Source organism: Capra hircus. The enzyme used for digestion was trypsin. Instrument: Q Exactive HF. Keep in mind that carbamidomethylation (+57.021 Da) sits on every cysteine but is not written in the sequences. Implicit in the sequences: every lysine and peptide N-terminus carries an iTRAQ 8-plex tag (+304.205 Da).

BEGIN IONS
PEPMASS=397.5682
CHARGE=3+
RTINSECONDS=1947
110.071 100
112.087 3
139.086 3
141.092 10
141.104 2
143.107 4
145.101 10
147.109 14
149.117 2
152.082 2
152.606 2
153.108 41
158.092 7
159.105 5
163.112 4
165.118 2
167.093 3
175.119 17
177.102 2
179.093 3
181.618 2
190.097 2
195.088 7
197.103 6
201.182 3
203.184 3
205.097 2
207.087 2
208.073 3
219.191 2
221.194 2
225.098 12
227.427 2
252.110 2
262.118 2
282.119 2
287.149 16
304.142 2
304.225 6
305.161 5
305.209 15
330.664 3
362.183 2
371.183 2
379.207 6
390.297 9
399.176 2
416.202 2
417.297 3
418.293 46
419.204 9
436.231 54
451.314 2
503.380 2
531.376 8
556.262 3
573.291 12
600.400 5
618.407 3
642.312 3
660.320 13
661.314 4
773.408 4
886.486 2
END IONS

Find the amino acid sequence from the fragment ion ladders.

The precursor at m/z 397.5682, charge 3+, has a neutral mass of 1189.683 Da.

Take water plus a proton (19.018) as the start and read the y series from the C-terminus:
y1 175.119: +156.101 = R
y3 379.207: +204.088 = a gap that may be F + G (this step gives no order)
y4 436.231: +57.024 = G
y5 573.291: +137.060 = H
y6 660.320: +87.029 = S
y7 773.408: +113.088 = L/I
Whole peptide (MH+) minus the last y ion: 417.28 = L/I with the terminal +304.21

b series, N-terminal end first, starting from the mass of a proton (1.007):
b1 418.293: +417.286 = L/I with the terminal +304.21
b2 531.376: +113.083 = L/I
b3 618.407: +87.031 = S

Putting the steps together: LLSHG(204.088 Da)R. This is not a full sequence. L = Leu or Ile.

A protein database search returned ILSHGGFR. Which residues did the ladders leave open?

204.088 = GF (calculated 204.090)
Peptide mass: 1189.687 Da (calculated).

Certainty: 0.99
Ion assignments:
110.07,imm H
112.09,imm R-NH3
158.09,y_1-NH3+
167.09,int(HG-CO)
175.12,y_1+
177.10,int(GF-CO)
195.09,int(HG)
197.10,int(SH-CO)
205.10,int(GF)
207.09,int(SH-H2O)
225.10,int(SH)
252.11,int(HGG)
262.12,int(GGF)
282.12,int(SHG)
287.15,y_5++
305.16,y_2-NH3+
330.66,y_6++
362.18,y_3-NH3+
379.21,y_3+
390.30,a_1+
399.18,int(HGGF)
418.29,b_1+
419.20,y_4-NH3+
436.23,y_4+
503.38,a_2+
531.38,b_2+
556.26,y_5-NH3+
573.29,y_5+
600.40,b_3-H2O+
618.41,b_3+
642.31,y_6-H2O+
660.32,y_6+
773.41,y_7+